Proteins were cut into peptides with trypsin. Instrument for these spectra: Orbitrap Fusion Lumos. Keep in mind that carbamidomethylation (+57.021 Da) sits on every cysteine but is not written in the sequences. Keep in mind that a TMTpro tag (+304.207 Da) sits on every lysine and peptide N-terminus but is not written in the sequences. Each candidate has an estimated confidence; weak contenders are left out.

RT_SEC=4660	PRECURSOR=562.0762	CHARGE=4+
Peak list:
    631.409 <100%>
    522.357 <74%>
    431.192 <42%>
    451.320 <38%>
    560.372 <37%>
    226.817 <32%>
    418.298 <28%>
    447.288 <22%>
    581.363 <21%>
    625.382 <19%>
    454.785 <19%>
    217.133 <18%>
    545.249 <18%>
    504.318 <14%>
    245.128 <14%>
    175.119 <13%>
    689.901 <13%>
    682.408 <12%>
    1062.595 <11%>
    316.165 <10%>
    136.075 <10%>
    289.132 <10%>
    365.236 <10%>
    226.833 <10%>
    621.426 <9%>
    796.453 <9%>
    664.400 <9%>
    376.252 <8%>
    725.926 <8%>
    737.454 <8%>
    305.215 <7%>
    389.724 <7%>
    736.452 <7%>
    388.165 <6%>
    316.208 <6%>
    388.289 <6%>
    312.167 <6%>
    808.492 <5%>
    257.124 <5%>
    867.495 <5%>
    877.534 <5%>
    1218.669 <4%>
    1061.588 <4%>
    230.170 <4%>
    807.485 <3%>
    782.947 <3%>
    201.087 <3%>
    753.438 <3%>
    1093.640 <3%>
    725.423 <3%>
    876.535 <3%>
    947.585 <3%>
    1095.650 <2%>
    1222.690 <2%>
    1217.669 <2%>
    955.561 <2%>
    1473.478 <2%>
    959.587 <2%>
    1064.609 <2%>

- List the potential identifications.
  IYTNAEELVGKPFR
ID confidence: very strong

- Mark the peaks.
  {"136.075": "Y immonium", "175.119": "y1", "305.215": "whole tag", "418.298": "b1", "454.785": "y5++", "504.318": "y6++", "581.363": "b2", "625.382": "y8++", "664.400": "b3-H2O", "682.408": "b3", "689.901": "y9++", "725.423": "y10++", "796.453": "b4", "867.495": "b5"}

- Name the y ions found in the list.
  y1, y5, y6, y8, y9 and y10.

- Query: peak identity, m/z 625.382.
  The identity of the m/z 625.382 peak is y8++: the last 8 residues (ELVGKPFR), charge 2+.